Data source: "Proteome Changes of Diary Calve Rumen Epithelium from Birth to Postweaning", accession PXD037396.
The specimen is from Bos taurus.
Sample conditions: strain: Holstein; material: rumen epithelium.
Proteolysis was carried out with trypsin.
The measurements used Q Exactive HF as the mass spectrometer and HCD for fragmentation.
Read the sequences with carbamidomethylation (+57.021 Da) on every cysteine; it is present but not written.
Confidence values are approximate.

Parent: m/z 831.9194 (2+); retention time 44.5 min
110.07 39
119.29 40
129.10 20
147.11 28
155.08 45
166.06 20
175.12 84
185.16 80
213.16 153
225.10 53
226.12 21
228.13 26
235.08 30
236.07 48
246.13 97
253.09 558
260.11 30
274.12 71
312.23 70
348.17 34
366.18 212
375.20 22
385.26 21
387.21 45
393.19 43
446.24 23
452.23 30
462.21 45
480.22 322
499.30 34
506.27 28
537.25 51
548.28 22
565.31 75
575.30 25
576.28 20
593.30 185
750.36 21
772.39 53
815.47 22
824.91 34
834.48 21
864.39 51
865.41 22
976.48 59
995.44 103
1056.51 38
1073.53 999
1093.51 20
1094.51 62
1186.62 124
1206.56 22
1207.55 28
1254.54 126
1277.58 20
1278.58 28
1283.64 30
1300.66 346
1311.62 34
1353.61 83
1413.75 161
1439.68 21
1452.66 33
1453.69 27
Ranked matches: unassigned
Neutral mass: 1661.824 Da